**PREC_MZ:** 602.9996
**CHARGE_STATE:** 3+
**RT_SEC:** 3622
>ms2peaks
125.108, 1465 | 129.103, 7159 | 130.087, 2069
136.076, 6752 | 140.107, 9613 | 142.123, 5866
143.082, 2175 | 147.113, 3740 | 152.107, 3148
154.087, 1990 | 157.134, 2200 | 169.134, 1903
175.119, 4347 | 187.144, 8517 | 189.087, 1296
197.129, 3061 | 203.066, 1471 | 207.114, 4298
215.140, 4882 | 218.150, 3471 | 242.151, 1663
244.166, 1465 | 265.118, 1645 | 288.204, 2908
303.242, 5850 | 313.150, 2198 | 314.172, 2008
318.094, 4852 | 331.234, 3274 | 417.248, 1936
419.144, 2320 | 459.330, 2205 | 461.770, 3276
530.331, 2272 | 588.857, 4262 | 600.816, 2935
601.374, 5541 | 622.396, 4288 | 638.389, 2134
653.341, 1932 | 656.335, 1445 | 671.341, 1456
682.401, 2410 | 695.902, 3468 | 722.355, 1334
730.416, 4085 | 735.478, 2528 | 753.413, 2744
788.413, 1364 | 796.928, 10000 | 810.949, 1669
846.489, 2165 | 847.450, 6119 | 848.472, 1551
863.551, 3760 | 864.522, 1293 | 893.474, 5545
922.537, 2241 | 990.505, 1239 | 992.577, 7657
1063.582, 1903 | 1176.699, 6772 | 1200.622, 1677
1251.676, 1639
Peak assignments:
- 147.113: y1
- 218.150: y2
- 331.234: y3
- 459.330: y4
- 622.396: y5
- 735.478: y6
- 992.577: y8
- 1176.699: y9
- 588.857: y9(2+)
- 638.389: y10(2+)
- 695.902: y11(2+)
- 753.413: y12(2+)
- 796.928: y13(2+)
- 847.450: y14(2+)
- 215.140: b2
- 129.103: y1-18
- 130.087: y1-17
- 788.413: y13-17(2+)
- 197.129: b2-18
- 187.144: a2
- 189.087: int(TS)
- 203.066: int(SD)
- 242.151: int(QI)
- 314.172: int(K(prop)E)
- 318.094: int(SDD)
- 419.144: int(TSDD)
- 136.076: Y immonium
First choice: LTSDDVK(prop)EQIYKLAK - probable
PTMs: propionylation on K7; Explained intensity: 51%; Backbone bonds with an ion: 13 of 14; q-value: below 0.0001; Protein: Small ribosomal subunit protein uS15 (RPS13, P62277); Position in protein: 28-42

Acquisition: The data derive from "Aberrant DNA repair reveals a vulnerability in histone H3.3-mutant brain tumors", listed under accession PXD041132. Source species: Homo sapiens. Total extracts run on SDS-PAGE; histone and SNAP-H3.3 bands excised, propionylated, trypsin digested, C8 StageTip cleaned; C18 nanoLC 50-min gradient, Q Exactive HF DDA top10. Sample details: strain: U2OS; material: cells (histone gel bands from total extract). Enzyme used for proteolysis: trypsin. Acquisition: HCD on Q Exactive HF.